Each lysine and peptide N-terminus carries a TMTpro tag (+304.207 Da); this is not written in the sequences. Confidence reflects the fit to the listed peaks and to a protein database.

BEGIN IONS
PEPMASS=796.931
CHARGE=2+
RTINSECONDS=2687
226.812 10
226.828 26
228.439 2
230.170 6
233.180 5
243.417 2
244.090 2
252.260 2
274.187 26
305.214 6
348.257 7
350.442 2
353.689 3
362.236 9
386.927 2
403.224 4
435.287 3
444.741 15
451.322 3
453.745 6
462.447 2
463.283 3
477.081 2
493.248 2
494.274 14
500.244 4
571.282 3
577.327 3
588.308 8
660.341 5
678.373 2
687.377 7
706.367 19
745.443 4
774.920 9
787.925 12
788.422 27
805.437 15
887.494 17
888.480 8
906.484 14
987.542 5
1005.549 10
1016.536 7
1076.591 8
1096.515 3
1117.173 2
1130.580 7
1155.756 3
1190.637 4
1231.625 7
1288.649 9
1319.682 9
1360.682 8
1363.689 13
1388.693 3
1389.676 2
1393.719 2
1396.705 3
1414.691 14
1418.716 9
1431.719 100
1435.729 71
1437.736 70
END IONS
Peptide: GTNEVTVANEVR [99%]
Elemental formula: C60[13C]7H114N18[15N]2O24; Intensity explained: 35%; Bond coverage: 10 of 11; From protein: Acriflavin resistance protein (B9G79_12980, A0A1Z3NAF2); Position in protein: 302-313; Residues the ladder does not order: V11-R12
Peak annotations: 788.422 is y7; 274.187 is y2; 706.367 is b4; 887.494 is y8; 805.437 is b5; 906.484 is b6; 787.925 is p-H2O++; 1005.549 is b7; 1319.682 is b10; 362.236 is b1; 1076.591 is b8; 588.308 is y5; 888.480 is b6-H2O; 1130.580 is y10; 687.377 is y6; 1016.536 is y9; 1231.625 is y11; 305.214 is cleaved tag; 987.542 is b7-H2O; 500.244 is y4-NH3; 1190.637 is b9; 463.283 is b2; 577.327 is b3; 571.282 is y5-NH3; 435.287 is a2; 678.373 is a4

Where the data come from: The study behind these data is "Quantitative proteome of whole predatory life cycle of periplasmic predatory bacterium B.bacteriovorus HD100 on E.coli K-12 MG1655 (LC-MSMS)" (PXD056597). Derived from Bdellovibrio bacteriovorus HD100. The sample: strain: HD100 and K-12 MG1655; material: cell pellet; genotype: wild type; medium: Ca/HEPES buffer. Proteins were proteolysed with trypsin. Which instrument? Orbitrap Fusion Lumos.